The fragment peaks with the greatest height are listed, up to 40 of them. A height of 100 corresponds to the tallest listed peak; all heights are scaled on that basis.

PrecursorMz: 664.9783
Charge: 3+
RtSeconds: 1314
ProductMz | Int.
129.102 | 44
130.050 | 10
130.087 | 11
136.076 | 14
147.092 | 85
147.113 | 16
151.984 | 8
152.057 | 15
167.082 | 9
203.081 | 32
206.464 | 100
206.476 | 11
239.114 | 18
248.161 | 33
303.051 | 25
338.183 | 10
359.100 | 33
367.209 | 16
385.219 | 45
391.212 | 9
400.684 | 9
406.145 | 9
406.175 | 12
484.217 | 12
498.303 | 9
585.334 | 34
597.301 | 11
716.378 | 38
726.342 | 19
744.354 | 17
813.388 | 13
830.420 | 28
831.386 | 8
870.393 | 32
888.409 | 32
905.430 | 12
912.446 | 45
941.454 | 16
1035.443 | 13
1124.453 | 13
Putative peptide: EESRLESGM[Oxidation]QNMSIHTK
Estimated confidence: confident
Mass error: +4.5 ppm
Matched intensity: 50%
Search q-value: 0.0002
Protein's organism: Homo sapiens
Observed mass: 1991.913 Da
Termini: one end was not made by the enzyme
Order not fixed by the main ion series: E1-E6
Fragment assignments:
  129.102 y1-H2O
  130.087 y1-NH3
  147.113 y1
  239.114 int(HT)
  248.161 y2
  338.183 int(SIH)
  367.209 y3-H2O
  385.219 y3
  484.217 b4-H2O
  498.303 y4
  585.334 y5
  597.301 b5-H2O
  716.378 y6
  726.342 b6-H2O
  744.354 b6
  830.420 y7
  831.386 b7
  870.393 b8-H2O
  888.409 b8
  941.454 y8-NH3
  1035.443 b9

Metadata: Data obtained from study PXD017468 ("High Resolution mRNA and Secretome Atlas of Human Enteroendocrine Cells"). The specimen is from Homo sapiens. Peptides were generated by digestion with trypsin. Precursors were fragmented using HCD; instrument: Q Exactive HF.